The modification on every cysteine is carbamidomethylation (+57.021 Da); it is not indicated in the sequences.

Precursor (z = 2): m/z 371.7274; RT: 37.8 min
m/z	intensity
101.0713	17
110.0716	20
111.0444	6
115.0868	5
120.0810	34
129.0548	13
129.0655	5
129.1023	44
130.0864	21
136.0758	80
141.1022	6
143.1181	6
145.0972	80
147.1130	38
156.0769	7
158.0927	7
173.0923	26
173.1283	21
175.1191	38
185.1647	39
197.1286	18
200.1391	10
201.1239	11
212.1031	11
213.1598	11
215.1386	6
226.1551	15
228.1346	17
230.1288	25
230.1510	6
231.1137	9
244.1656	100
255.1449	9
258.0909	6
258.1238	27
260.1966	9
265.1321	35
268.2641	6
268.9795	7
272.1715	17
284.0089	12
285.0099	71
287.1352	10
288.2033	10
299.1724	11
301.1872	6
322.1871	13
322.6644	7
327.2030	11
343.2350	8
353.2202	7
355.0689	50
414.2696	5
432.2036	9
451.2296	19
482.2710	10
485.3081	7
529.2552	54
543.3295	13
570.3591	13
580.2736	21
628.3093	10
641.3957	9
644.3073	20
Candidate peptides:
1) TANLVPK [99%]
Monoisotopic mass: 741.4385 Da; Precursor mass error: +2.4 ppm; Cleavages seen: 6 of 6; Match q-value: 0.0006
Explained peaks: {"y1-H2O+": 129.1023, "y1-NH3+": 130.0864, "a2+": 145.0972, "y1+": 147.1130, "b2+": 173.0923, "y2-H2O+": 226.1551, "y2+": 244.1656, "b3+": 287.1352, "internal ANL": 299.1724, "internal NLV": 327.2030, "y3+": 343.2350, "y5+": 570.3591, "y6+": 641.3957}

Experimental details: The protease here was trypsin. These are HCD spectra.